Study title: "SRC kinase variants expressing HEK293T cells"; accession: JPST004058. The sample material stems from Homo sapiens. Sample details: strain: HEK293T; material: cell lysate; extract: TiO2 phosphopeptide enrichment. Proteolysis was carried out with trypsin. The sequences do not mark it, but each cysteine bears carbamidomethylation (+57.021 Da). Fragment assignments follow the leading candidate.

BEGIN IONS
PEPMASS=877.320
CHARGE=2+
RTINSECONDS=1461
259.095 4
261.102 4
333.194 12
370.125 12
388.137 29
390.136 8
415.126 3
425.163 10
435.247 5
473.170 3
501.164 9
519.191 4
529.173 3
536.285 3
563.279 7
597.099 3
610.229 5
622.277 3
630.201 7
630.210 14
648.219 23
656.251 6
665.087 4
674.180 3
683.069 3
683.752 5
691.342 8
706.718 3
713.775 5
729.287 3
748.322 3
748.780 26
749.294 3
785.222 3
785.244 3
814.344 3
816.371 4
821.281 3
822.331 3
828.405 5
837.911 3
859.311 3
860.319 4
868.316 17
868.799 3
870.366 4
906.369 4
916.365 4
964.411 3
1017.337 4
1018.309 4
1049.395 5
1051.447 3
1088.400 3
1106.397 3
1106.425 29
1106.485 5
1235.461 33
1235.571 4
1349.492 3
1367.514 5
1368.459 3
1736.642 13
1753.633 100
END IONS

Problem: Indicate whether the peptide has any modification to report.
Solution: Yes, as follows: phosphorylation on Y8.

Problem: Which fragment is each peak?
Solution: 333.194 -> y_2 +WK, 563.279 -> y_4 +ET, 691.342 -> y_5 +Q, 1049.395 -> y_7 +DY[+79.9663], 1106.425 -> y_8 +G, 1235.461 -> y_9 +E, 683.752 -> y_10++ +M, 259.095 -> b_2 +EE, 388.137 -> b_3 +E, 648.219 -> b_5 +ME, 916.365 -> y_6-H2O, 1088.400 -> y_8-H2O, 1349.492 -> y_10-NH3, 370.125 -> b_3-H2O, 501.164 -> b_4-H2O, 630.210 -> b_5-H2O, 868.316 -> precursor-H2O++, 868.799 -> precursor-NH3++, 1753.633 -> precursor, 390.136 -> internal-EEM

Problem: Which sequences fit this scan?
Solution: EEEMEGDY[+79.9663]QETWK [secure, 99%]

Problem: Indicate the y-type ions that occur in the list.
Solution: y2, y4, y5, y7, y8, y9 and y10.

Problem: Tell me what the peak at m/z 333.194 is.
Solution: Peak m/z 333.194 -> y_2: the last 2 residues (WK), charge 1+.

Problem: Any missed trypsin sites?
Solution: No.

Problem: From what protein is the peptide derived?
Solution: Elongin-A (ELOA, Q14241), residues 105 to 117.